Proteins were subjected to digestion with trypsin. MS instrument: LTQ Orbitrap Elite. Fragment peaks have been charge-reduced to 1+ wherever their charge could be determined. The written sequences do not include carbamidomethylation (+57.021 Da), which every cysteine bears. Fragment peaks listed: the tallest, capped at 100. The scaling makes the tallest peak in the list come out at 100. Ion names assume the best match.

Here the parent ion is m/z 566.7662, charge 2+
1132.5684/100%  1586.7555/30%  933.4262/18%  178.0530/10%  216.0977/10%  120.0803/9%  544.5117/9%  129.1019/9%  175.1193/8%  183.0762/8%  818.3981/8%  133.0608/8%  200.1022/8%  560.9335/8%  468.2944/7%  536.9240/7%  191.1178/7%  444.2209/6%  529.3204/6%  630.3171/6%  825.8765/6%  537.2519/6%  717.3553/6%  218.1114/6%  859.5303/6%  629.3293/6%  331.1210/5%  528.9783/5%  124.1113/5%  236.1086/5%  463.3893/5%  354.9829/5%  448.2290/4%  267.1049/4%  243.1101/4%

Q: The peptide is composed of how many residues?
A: Its length is 11 residues.

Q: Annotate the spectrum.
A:
- y9, 933.4262
- y1, 175.1193
- b2-NH3, 183.0762
- y8, 818.3981
- b2, 200.1022
- y4, 444.2209
- y6, 630.3171
- y7, 717.3553

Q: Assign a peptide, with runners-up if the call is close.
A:
1. AQDTSSVGPDR (almost certain, 99%)

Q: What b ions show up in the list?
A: b2.

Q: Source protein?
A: Scaffold attachment factor B1 (SAFB, Q15424), residues 242 to 252; it is shared, with other genes numbering 1.